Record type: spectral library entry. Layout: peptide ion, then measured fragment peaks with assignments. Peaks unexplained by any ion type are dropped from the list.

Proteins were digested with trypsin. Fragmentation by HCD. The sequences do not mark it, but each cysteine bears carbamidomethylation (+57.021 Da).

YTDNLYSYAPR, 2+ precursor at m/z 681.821
136.076  100 "imm Y"; 756.368  68 "y6"; 593.305  36 "y5"; 1098.524  28 "y9"; 237.124  24 "a2";
272.172  16 "y2"; 175.120  16 "y1"; 255.146  15 "y2-NH3"; 265.118  15 "b2"; 983.494  12 "y8";
230.079  11 "int(DN)"; 343.209  11 "y3"; 869.451  10 "y7"; 506.273  10 "y4"; 247.108  8 "b2-H2O";
228.135  7 "int(NL)"; 331.124  7 "int(TDN)"; 1081.485  5 "y9-NH3"; 362.135  5 "b3-H2O"; 607.272  5 "b5";
200.140  5 "int(NL-CO)"; 579.274  5 "a5"; 477.165  5 "b4-NH3"; 141.102  5 "int(AP-CO)"; 169.097  5 "int(AP)";
217.082  5 "int(TD)"; 326.182  4 "y3-NH3"; 590.246  4 "b5-NH3"
Match confidence: 99%